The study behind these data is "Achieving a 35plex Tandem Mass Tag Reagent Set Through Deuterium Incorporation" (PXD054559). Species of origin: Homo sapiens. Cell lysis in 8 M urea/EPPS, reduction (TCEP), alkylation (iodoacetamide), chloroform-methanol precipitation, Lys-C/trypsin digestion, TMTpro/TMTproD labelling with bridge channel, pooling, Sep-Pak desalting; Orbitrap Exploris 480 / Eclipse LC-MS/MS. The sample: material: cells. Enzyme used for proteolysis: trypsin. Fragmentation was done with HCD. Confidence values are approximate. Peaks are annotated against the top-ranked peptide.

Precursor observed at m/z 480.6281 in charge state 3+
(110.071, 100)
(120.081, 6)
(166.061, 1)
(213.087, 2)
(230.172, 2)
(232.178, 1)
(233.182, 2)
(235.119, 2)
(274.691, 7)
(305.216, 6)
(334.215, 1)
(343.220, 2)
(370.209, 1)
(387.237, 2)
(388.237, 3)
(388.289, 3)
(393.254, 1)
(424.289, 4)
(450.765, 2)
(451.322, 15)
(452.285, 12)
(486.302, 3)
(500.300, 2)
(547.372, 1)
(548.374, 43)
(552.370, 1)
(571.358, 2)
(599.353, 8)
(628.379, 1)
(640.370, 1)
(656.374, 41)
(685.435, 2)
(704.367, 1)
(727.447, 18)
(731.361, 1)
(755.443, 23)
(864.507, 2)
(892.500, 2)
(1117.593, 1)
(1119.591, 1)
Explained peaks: imm. H = 110.071, y2 = 548.374, b3 = 656.374, b4 = 755.443, a4 = 727.447, y1 = 451.322, b1 = 452.285, b2 = 599.353, y2++ = 274.691, intact tag = 305.216, imm. F = 120.081, a1 = 424.289, y3++ = 343.220, a5 = 864.507, b5 = 892.500, int(HP) = 235.119, y3 = 685.435, a2 = 571.358, a3 = 628.379
Putative peptide: [TMTpro]-FFGVHPK[TMTpro]
Assignment confidence: 0.99
Not ruled out: -
Mods: a TMTpro tag on the N-terminus and a TMTpro tag on K7 | Molecular formula: C58[13C]14H108N12[15N]4O14 | Theoretical neutral mass: 1438.8582 Da | Mass error: +3.0 ppm | Share of listed intensity explained: 89% | Bonds covered: 6 of 6 | Neutral mass: 1438.862 Da | Cleavage: one end was not made by the enzyme